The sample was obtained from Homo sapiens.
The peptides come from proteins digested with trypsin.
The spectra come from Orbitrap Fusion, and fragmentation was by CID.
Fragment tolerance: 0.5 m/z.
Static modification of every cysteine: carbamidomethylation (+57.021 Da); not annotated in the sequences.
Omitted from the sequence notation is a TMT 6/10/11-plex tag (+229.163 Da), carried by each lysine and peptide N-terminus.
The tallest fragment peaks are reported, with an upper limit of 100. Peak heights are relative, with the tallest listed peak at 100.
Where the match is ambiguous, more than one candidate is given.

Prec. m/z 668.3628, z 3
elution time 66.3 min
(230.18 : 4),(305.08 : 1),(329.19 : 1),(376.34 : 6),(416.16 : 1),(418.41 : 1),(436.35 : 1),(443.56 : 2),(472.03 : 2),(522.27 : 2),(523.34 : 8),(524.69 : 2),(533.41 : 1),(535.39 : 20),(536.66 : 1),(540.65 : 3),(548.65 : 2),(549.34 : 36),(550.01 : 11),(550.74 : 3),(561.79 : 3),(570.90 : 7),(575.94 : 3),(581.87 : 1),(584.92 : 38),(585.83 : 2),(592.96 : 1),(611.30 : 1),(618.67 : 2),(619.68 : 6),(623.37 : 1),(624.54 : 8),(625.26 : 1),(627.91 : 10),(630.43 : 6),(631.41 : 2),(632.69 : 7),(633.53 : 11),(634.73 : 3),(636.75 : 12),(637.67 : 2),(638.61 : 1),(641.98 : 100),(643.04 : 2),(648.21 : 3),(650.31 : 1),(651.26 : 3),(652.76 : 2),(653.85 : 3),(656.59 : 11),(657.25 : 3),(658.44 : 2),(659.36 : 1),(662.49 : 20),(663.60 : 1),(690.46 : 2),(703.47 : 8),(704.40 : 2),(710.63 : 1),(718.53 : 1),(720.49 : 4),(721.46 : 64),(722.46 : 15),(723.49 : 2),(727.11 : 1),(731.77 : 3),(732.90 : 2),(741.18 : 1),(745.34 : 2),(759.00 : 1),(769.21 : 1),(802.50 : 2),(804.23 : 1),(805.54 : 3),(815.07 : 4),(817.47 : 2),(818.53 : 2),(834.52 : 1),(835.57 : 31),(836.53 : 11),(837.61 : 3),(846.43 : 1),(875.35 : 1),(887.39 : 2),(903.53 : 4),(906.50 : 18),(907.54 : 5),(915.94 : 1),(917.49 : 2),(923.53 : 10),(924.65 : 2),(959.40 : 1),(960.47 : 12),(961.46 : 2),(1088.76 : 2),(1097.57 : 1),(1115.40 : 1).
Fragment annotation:
376.34  y1
523.34  y2
624.54  y3
721.46  y4
835.57  y5
906.50  y6
522.27  y7 2+
550.74  y8 2+
745.34  b5
903.53  b7
960.47  b8
549.34  b9 2+
584.92  b10 2+
641.98  b11 2+
690.46  b12 2+
703.47  y4-H2O
662.49  p-H2O 3+
722.46  y4 M+1
836.53  y5 M+1
907.54  y6 M+1
961.46  b8 M+1
Sequence: VSQNSGTGHANPTFK
Confidence: 99%
Calculated mass: 2002.0638 Da | Mass error: +1.4 ppm | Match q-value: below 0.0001 | From protein: Disintegrin and metalloproteinase domain-containing protein 19 (ADAM19, Q9H013) | Position in protein: 752-766 | Organism: Homo sapiens | Observed mass: 2002.067 Da | Order taken from the database: V1-S5, G6-T7